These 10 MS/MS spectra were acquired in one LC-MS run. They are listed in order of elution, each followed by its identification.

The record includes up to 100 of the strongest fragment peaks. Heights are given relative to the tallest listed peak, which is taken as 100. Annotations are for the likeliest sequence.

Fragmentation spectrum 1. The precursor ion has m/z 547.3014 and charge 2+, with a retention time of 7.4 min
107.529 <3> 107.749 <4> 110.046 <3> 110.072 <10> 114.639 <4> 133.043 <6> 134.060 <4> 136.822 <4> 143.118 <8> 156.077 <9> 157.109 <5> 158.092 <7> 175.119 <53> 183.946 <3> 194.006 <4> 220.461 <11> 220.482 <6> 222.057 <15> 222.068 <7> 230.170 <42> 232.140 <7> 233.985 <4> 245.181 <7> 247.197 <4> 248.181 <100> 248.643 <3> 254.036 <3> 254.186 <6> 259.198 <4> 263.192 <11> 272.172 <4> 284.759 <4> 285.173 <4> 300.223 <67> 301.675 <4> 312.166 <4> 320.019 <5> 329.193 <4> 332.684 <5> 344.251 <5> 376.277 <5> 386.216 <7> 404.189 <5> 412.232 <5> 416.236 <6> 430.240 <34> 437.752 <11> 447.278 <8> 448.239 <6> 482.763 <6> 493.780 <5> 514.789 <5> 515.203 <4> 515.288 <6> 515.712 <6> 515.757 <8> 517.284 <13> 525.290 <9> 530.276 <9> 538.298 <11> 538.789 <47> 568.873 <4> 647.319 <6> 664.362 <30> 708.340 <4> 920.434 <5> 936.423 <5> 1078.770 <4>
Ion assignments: 157.109 y1-18 | 158.092 y1-17 | 175.119 y1 | 230.170 tag ion | 232.140 y2 | 312.166 y3-17 | 329.193 y3 | 412.232 y4-18 | 430.240 y4 | 538.298 precursor-18^2 | 538.789 precursor-17^2 | 664.362 b3
Rank 1: [TMT6plex]-RYDTPGR
Assignment confidence: very likely
Next best: none found

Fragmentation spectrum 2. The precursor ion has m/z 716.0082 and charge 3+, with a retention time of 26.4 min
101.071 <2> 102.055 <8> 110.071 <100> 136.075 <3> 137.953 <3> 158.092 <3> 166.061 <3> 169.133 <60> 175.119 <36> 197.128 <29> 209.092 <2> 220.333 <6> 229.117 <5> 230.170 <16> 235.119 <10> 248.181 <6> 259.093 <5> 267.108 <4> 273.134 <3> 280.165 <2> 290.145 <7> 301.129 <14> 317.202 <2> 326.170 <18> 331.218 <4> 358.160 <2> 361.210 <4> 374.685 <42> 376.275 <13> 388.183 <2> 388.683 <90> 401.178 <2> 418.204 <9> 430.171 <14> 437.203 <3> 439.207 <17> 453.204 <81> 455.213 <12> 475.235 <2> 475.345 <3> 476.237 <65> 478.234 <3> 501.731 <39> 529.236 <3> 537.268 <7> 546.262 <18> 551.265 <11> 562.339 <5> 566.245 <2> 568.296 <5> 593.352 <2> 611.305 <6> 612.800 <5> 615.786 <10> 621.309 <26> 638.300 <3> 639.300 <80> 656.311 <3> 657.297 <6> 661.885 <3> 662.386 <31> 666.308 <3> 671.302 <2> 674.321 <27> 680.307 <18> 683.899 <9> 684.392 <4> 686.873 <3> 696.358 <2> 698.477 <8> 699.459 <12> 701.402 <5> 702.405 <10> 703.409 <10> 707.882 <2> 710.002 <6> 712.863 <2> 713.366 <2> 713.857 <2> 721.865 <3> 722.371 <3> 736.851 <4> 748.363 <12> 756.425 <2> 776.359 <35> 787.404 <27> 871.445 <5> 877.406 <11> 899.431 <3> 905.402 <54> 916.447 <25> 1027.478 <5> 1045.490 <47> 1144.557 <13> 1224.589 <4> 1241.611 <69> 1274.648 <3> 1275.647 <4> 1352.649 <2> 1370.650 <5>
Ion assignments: 101.071 Imm-Q | 102.055 Imm-E | 110.071 Imm-H | 136.075 Imm-Y | 158.092 y1-17 | 169.133 internal PV-28 | 175.119 y1 | 197.128 internal PV | 229.117 internal VE | 230.170 tag ion | 259.093 internal EE | 267.108 internal HE | 273.134 internal YH-28 | 290.145 y2 | 301.129 internal YH | 326.170 internal EPV | 358.160 internal VEE | 361.210 b1 | 388.683 b4^2 | 401.178 y3-17 | 418.204 y3 | 430.171 internal YHE | 453.204 b5^2 | 455.213 internal EPVE | 476.237 b2 | 501.731 b6^2 | 529.236 y4-17 | 546.262 y4 | 551.265 b7^2 | 568.296 internal PVEEL | 611.305 a3 | 612.800 y10-17^2 | 615.786 b8^2 | 621.309 y10^2 | 639.300 b3 | 656.311 y5-18 | 657.297 y5-17 | 671.302 b9-18^2 | 674.321 y5 | 680.307 b9^2 | 696.358 internal PVEELQ | 710.002 precursor-18^3 | 736.851 b10^2 | 748.363 a4 | 776.359 b4 | 787.404 y6 | 877.406 a5 | 905.402 b5 | 916.447 y7 | 1027.478 y8-18 | 1045.490 y8 | 1144.557 y9 | 1224.589 y10-17 | 1241.611 y10 | 1352.649 y11-18 | 1370.650 y11
Rank 1: [TMT6plex]-MDYHEPVEELQQQDR
Assignment confidence: near certain
Next best: none found

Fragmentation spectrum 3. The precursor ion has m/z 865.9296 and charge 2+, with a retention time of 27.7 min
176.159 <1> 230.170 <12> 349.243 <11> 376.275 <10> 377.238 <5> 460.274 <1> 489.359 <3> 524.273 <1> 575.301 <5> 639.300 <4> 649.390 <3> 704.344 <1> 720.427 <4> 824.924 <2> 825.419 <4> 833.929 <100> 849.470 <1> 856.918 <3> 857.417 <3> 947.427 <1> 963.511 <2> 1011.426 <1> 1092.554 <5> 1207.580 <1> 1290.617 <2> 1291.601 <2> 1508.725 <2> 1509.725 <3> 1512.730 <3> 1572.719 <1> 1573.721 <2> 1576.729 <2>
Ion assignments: 230.170 tag ion | 349.243 a1 | 376.275 y1 | 377.238 b1 | 460.274 b2-64 | 489.359 y2 | 524.273 b2 | 575.301 b3-64 | 639.300 b3 | 649.390 y3 | 704.344 b4-64 | 720.427 y4 | 833.929 precursor-64^2 | 849.470 y5 | 856.918 precursor-18^2 | 857.417 precursor-17^2 | 947.427 b6-64 | 963.511 y6 | 1011.426 b6 | 1092.554 y7 | 1207.580 y8 | 1290.617 y9-64
Rank 1: [TMT6plex]-FM[Oxidation]DENEAC[Carbamidomethyl]IK[TMT6plex]
Assignment confidence: near certain
Next best: none found

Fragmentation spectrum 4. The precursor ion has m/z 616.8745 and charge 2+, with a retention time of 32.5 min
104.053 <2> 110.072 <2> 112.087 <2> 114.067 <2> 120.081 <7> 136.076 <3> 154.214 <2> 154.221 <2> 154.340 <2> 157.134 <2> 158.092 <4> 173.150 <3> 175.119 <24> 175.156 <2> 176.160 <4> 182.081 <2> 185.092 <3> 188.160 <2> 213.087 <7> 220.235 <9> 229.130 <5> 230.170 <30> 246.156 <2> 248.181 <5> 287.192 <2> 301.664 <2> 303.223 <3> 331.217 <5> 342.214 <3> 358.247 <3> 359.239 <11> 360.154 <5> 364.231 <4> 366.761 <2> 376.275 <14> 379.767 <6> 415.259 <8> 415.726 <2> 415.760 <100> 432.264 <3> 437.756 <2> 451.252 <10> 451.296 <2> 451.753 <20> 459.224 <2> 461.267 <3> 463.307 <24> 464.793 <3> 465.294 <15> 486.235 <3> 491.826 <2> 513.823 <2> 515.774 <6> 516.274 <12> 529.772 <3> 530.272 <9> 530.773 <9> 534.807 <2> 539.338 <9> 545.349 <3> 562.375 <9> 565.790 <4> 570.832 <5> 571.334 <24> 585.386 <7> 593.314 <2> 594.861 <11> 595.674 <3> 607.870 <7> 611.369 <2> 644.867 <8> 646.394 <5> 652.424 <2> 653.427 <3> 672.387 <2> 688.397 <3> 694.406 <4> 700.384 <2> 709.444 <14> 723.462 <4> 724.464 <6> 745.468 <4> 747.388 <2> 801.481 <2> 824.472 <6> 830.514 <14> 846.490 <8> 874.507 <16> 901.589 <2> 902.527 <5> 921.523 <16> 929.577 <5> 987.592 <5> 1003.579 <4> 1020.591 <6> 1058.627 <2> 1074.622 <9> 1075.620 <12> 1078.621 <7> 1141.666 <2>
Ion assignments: 112.087 Imm-R-17 | 158.092 y1-17 | 175.119 y1 | 229.130 y2-17 | 230.170 tag ion | 246.156 y2 | 303.223 a1 | 331.217 b1 | 342.214 y3-17 | 359.239 y3 | 432.264 b2 | 545.349 b3 | 607.870 precursor-18^2 | 646.394 b4 | 688.397 y6 | 745.468 b5 | 801.481 y7 | 874.507 b6 | 902.527 y8 | 987.592 b7 | 1058.627 b8
Rank 1: [TMT6plex]-TTLTVELAR
Assignment confidence: near certain
Next best: none found
Probably co-isolated: [TMT6plex]-K[TMT6plex]GADVPDFVSK[TMT6plex] (3+, m/z 617.37): 376.275 y1 | 463.307 y2 | 562.375 y3 | 709.444 y4 | 824.472 y5 | 830.514 b4 | 921.523 y6 | 929.577 b5 | 1020.591 y7 | 1141.666 b7

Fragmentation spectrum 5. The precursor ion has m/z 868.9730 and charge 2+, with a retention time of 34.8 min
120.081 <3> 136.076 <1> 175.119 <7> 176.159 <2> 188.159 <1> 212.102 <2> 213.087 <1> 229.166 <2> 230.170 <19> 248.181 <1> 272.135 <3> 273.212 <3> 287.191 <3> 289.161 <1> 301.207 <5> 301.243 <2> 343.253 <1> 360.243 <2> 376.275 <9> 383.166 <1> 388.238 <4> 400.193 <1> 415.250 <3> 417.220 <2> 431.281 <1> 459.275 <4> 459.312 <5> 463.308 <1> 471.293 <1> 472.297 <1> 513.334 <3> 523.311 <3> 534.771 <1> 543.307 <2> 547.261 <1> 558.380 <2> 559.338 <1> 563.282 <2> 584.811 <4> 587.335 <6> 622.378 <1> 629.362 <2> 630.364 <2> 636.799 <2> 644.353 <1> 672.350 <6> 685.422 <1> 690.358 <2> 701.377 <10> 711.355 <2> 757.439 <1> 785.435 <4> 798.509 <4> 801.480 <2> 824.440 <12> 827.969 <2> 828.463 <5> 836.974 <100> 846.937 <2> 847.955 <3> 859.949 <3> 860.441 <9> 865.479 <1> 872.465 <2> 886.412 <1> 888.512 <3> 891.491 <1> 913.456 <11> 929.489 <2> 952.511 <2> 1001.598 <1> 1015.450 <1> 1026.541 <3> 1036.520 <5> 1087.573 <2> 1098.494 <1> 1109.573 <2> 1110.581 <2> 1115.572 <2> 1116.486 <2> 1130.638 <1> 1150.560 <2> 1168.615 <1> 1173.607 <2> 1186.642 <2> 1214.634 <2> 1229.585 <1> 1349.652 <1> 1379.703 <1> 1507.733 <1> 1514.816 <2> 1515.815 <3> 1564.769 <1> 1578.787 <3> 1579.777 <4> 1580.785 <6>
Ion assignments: 230.170 tag ion | 273.212 a1 | 301.207 b1 | 376.275 y1 | 415.250 b2 | 459.312 y2-64 | 523.311 y2 | 543.307 b3 | 558.380 y3-64 | 622.378 y3 | 644.353 a4 | 672.350 b4 | 757.439 a5 | 785.435 b5 | 801.480 y5-64 | 836.974 precursor-64^2 | 865.479 y5 | 872.465 b6 | 888.512 y6-64 | 929.489 b7 | 952.511 y6 | 1001.598 y7-64 | 1087.573 a8 | 1115.572 b8 | 1130.638 y8-64 | 1186.642 a9 | 1214.634 b9
Rank 1: [TMT6plex]-ANQEISGWVM[Oxidation]K[TMT6plex]
Assignment confidence: very likely
Next best: none found
Probably co-isolated: [TMT6plex]-GTAQNPDIFFQNR (2+, m/z 868.95): 175.119 y1 | 289.161 y2 | 388.238 b2 | 417.220 y3 | 459.275 b3 | 587.335 b4 | 701.377 b5 | 711.355 y5 | 824.440 y6 | 913.456 b7 | 1026.541 b8 | 1036.520 y8 | 1150.560 y9 | 1173.607 b9 | 1349.652 y11

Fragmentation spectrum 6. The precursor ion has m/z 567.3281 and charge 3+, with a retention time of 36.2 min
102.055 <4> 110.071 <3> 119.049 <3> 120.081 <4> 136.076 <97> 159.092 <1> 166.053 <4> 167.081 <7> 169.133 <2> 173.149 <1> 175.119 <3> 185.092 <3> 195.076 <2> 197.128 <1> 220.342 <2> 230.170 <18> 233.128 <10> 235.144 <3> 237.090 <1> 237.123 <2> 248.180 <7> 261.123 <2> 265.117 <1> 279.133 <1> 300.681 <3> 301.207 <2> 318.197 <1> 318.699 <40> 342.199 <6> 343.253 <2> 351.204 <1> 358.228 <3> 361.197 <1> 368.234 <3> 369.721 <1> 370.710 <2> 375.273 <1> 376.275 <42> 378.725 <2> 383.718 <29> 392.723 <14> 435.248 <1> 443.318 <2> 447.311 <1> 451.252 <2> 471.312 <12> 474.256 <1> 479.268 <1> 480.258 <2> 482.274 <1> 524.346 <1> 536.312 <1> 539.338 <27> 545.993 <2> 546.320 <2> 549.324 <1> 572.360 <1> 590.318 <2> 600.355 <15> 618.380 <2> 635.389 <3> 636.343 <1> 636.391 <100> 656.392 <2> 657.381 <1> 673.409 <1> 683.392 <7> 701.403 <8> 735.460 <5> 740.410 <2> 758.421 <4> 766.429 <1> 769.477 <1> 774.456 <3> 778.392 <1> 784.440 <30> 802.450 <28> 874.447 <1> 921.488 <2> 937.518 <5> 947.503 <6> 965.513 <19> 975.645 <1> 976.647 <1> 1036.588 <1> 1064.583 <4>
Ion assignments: 102.055 Imm-E | 136.076 Imm-Y | 169.133 internal VP-28 | 197.128 internal VP | 230.170 tag ion | 233.128 internal PY-28 | 237.123 internal TY-28 | 261.123 internal PY | 265.117 internal TY | 301.207 b1 | 318.699 y3^2 | 358.228 b2 | 368.234 y4^2 | 376.275 y1 | 443.318 a3 | 471.312 b3 | 539.338 y2 | 572.360 a4 | 600.355 b4 | 618.380 y3-18 | 636.391 y3 | 673.409 a5 | 683.392 b5-18 | 701.403 b5 | 735.460 y4 | 774.456 a6 | 784.440 b6-18 | 802.450 b6 | 937.518 a7 | 947.503 b7-18 | 965.513 b7 | 1036.588 a8 | 1064.583 b8
Rank 1: [TMT6plex]-AGIETTYVPYK[TMT6plex]
Assignment confidence: near certain
Next best: none found

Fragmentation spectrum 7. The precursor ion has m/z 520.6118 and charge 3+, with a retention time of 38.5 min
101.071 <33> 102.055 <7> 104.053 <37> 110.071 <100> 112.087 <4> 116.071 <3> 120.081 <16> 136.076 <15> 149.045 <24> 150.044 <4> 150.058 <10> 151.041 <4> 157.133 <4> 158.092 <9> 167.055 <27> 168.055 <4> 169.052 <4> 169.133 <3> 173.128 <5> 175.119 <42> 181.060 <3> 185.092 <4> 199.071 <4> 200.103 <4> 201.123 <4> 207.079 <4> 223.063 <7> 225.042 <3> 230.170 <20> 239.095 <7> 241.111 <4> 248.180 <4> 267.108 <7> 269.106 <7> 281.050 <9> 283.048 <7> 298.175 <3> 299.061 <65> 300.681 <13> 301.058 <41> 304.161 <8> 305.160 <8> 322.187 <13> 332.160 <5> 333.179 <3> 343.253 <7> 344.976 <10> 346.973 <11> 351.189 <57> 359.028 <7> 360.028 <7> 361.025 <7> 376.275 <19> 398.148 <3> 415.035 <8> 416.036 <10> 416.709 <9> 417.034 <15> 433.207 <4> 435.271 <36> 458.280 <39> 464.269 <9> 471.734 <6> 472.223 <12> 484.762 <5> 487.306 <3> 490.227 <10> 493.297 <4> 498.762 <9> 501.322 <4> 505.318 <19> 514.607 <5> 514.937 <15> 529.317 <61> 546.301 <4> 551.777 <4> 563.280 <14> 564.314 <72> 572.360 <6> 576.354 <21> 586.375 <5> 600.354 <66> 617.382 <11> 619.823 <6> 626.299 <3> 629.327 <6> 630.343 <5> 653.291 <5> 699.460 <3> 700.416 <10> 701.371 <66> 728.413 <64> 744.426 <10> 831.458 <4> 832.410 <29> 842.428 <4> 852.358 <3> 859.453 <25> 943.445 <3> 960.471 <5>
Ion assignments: 101.071 Imm-Q | 102.055 Imm-E | 104.053 Imm-M | 110.071 Imm-H | 112.087 Imm-R-17 | 120.081 Imm-F | 158.092 y1-17 | 175.119 y1 | 200.103 internal AQ | 230.170 tag ion | 241.111 internal MH-28 | 267.108 internal HE | 269.106 internal MH | 305.160 y2-17 | 322.187 y2 | 343.253 b1 | 351.189 y5^2 | 398.148 internal MHE | 416.709 y6^2 | 435.271 y3 | 458.280 b2 | 471.734 y7-18^2 | 472.223 y7-17^2 | 498.762 b7^2 | 501.322 a3 | 514.607 precursor-18^3 | 514.937 precursor-17^3 | 529.317 b3 | 546.301 y4-18 | 551.777 y9^2 | 563.280 b8^2 | 564.314 y4 | 572.360 a4 | 600.354 b4 | 619.823 b9^2 | 700.416 a5 | 701.371 y5 | 728.413 b5 | 831.458 a6 | 832.410 y6 | 842.428 b6-17 | 859.453 b6 | 943.445 y7-17 | 960.471 y7
Rank 1: [TMT6plex]-LDAAQMHELFR
Assignment confidence: near certain
Next best: none found

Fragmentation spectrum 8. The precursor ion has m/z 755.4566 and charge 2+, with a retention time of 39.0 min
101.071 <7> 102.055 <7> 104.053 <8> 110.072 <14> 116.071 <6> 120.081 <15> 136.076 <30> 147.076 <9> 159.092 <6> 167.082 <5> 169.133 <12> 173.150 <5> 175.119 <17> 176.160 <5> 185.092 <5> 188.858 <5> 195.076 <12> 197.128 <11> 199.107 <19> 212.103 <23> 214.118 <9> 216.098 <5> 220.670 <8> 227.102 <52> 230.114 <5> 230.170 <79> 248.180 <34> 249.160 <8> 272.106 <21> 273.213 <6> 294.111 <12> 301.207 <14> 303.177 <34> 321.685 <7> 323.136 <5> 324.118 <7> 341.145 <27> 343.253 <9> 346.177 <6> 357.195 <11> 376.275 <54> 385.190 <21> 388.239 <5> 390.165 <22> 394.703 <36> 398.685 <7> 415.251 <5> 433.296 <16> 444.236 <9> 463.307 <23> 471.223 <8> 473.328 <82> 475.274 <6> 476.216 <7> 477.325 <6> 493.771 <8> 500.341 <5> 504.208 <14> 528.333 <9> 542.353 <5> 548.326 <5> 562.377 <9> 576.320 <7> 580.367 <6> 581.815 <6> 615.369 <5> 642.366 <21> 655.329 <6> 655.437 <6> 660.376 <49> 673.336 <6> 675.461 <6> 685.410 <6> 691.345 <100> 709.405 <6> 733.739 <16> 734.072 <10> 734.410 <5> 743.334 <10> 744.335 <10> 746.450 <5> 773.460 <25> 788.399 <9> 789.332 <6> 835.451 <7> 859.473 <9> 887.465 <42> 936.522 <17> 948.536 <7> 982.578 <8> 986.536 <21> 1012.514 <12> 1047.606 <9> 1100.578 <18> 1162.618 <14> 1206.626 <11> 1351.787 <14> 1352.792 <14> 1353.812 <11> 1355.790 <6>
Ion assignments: 136.076 Imm-Y | 230.170 tag ion | 273.213 a1 | 301.207 b1 | 376.275 y1 | 415.251 b3 | 463.307 y2 | 500.341 a4 | 528.333 b4 | 562.377 y3 | 615.369 b5 | 675.461 y4 | 746.450 precursor-18^2 | 835.451 b7 | 948.536 b8 | 982.578 y7 | 1047.606 b9
Rank 1: [TMT6plex]-AGGLSGYLVSK[TMT6plex]
Assignment confidence: very likely
Next best: none found

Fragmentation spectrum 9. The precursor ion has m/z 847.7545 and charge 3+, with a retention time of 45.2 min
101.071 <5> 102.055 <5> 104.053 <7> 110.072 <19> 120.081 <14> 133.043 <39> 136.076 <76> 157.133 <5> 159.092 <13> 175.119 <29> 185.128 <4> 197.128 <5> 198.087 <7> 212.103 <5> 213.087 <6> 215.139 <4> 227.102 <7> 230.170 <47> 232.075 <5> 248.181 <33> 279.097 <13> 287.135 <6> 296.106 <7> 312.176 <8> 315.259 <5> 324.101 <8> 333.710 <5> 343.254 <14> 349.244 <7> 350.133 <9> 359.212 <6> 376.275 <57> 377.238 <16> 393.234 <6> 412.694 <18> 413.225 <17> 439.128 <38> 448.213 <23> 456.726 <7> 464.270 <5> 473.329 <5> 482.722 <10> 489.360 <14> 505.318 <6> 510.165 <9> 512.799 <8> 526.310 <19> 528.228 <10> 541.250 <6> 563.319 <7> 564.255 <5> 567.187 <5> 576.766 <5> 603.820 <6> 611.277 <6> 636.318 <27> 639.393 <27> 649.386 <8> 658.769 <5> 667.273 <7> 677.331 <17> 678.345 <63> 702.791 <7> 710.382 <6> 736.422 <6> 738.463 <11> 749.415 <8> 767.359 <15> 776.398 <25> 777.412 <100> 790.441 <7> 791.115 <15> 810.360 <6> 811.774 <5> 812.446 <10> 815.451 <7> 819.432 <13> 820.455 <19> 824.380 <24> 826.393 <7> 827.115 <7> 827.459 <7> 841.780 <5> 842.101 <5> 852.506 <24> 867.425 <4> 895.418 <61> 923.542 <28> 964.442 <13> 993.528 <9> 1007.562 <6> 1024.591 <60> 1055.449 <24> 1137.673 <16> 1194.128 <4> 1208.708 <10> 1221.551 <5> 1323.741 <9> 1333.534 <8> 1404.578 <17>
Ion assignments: 104.053 Imm-M | 110.072 Imm-H | 133.043 Imm-C(cam) | 136.076 Imm-Y | 175.119 y1 | 230.170 tag ion | 287.135 internal TAN | 312.176 y2 | 350.133 internal YDA | 393.234 b1 | 413.225 y3 | 439.128 internal C[Carbamidomethyl]YD | 464.270 b2 | 510.165 internal AC[Carbamidomethyl]YD | 512.799 y9^2 | 526.310 y4 | 636.318 b4 | 639.393 y5 | 738.463 y6 | 767.359 b5 | 824.380 b6 | 852.506 y7 | 867.425 a7 | 895.418 b7 | 923.542 y8 | 1007.562 y9-17 | 1024.591 y9 | 1055.449 b8 | 1137.673 y10 | 1208.708 y11 | 1323.741 y12 | 1333.534 b10 | 1404.578 b11
Rank 1: [TMT6plex]-YAGDMGAC[Carbamidomethyl]YDAITANVILTHR
Assignment confidence: near certain
Next best: none found

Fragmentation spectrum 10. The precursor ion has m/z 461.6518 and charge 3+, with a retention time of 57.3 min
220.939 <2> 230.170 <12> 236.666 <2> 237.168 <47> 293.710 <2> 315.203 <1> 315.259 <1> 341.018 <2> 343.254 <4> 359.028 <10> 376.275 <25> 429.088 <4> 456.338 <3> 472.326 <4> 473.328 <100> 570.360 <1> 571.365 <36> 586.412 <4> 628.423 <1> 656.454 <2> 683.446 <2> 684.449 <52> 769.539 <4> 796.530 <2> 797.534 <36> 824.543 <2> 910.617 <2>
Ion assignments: 230.170 tag ion | 237.168 y2^2 | 293.710 y3^2 | 315.259 a1 | 343.254 b1 | 376.275 y1 | 456.338 b2 | 473.328 y2 | 571.365 b3 | 586.412 y3 | 656.454 a4 | 684.449 b4 | 769.539 a5 | 797.534 b5 | 910.617 b6
Rank 1: [TMT6plex]-LLDLLLPK[TMT6plex]
Assignment confidence: near certain
Next best: none found

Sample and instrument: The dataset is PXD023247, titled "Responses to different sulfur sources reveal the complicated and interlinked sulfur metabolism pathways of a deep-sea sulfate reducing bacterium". This one is from Oceanidesulfovibrio marinus. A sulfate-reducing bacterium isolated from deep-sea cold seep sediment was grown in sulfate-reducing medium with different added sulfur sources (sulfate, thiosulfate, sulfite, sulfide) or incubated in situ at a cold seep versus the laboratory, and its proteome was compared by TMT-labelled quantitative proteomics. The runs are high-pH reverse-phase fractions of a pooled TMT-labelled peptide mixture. The sample: run type: fraction series; strain: CS1; material: cells. Peptides were generated by digestion with trypsin. Instrument: Q Exactive Plus; fragmentation: HCD.